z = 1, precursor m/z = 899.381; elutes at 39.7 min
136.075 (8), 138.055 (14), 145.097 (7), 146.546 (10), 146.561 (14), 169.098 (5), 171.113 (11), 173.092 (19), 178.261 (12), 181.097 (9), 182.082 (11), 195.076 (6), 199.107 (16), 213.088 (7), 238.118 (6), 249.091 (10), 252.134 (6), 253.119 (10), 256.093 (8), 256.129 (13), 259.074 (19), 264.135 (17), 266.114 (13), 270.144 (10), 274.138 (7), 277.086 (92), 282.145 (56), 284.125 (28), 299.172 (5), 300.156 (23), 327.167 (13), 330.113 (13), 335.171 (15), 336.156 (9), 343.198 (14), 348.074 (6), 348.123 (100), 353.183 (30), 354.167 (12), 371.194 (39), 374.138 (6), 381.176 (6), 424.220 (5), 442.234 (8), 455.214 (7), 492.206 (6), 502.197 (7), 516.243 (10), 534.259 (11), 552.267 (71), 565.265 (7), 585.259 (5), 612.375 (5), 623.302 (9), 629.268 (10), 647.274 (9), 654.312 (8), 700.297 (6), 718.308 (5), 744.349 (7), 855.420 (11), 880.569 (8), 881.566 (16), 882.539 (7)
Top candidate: M[Oxidation]EAPTTAY
Estimated confidence: 99%
PTMs: oxidation on M1
Calculated mass: 898.3742 Da
Matched intensity: 60%
Backbone bonds with an ion: 6 of 7
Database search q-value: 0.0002
Protein: Hematopoietic lineage cell-specific protein (HCLS1, P14317)
Organism: Homo sapiens
Stretches of unproven order: M1-E2
Fragment ions:
136.075 8 immonium Y
138.055 14 ?
145.097 7 ?
146.546 10 ?
146.561 14 ?
169.098 5 ?
171.113 11 ?
173.092 19 ?
178.261 12 ?
181.097 9 ?
182.082 11 y1+
195.076 6 ?
199.107 16 ?
213.088 7 b2-CH4SO+
238.118 6 ?
249.091 10 a2+
252.134 6 int APT-H2O
253.119 10 y2+
256.093 8 ?
256.129 13 int TTA-H2O
259.074 19 ?
264.135 17 ?
266.114 13 ?
270.144 10 int APT
274.138 7 int TTA
277.086 92 b2+
282.145 56 int PTT-H2O
284.125 28 b3-CH4SO+
299.172 5 ?
300.156 23 int PTT
327.167 13 ?
330.113 13 ?
335.171 15 ?
336.156 9 y3-H2O+
343.198 14 ?
348.074 6 ?
348.123 100 b3+
353.183 30 ?
354.167 12 y3+
371.194 39 int APTT
374.138 6 ?
381.176 6 b4-CH4SO+
424.220 5 ?
442.234 8 ?
455.214 7 y4+
492.206 6 ?
502.197 7 ?
516.243 10 ?
534.259 11 y5-H2O+
552.267 71 y5+
565.265 7 ?
585.259 5 ?
612.375 5 ?
623.302 9 y6+
629.268 10 b6-H2O+
647.274 9 b6+
654.312 8 b7-CH4SO+
700.297 6 b7-H2O+
718.308 5 b7+
744.349 7 ?
855.420 11 ?
880.569 8 ?
881.566 16 ?
882.539 7 ?

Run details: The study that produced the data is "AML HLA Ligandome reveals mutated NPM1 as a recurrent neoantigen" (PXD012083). Sample origin: Homo sapiens. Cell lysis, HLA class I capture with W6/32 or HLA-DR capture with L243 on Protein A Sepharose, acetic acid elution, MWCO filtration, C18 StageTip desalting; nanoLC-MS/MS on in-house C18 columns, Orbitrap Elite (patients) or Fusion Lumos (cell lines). Sample conditions: clinical group: acute myeloid leukemia; extract: HLA-bound peptides (immunoprecipitation). The peptides went into the measurement without being digested by a protease. Ion dissociation was performed by HCD.